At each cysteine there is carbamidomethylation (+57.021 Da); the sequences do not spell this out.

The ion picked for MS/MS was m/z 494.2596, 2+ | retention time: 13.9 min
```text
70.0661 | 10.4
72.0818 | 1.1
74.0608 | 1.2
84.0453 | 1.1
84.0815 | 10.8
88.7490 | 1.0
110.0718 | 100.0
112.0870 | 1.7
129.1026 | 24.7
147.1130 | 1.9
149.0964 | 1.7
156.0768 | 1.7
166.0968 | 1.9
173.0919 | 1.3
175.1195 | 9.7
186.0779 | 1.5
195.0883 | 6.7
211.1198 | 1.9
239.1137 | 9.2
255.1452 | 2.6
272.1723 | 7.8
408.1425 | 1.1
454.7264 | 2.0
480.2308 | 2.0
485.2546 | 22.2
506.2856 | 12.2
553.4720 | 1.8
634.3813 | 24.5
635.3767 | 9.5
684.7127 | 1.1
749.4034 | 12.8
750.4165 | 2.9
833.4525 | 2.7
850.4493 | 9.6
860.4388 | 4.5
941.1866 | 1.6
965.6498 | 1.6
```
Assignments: 175.1195: y1 +R | 272.1723: y2 +P | 506.2856: y4 +PH | 634.3813: y5 +K | 749.4034: y6 +D | 850.4493: y7 +T | 239.1137: b2 +HT | 255.1452: y2-17 | 211.1198: a2 | 485.2546: parent-18^2+ | 70.0661: imm(P) | 74.0608: imm(T) | 84.0815: imm(K-17) | 110.0718: imm(H) | 112.0870: imm(R-17)
What it could be:
  HTDKPHPR, probability 99%
PTMs: none | Monoisotopic mass: 986.5046 Da | Matched intensity: 76% | Bond coverage: 6 of 7 | Protein: Fatty acyl CoA syntetase 1 (LMXM_01_0470, E9AJD4) | Location: 495-502 | Protein's organism: Leishmania mexicana | Observed mass: 986.505 Da

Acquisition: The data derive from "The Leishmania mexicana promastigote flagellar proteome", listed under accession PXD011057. The origin of the sample is Leishmania mexicana MHOM/GT/2001/U1103. The study defines the protein composition of the Leishmania mexicana promastigote flagellum. Promastigotes were deflagellated by calcium shock and mechanical shearing; isolated flagella and deflagellated cell bodies were each split into detergent-soluble and detergent-insoluble fractions, and the four fractions were compared by label-free spectral index quantitation (SINQ) to find proteins enriched in each. Sample details: run type: fraction series; time: promastigote stage; material: deflagellated cell bodies; extract: detergent-soluble (1% octylglucoside supernatant); fraction: gel slice 3. Proteins were subjected to digestion with trypsin. The peptides were measured on Q Exactive.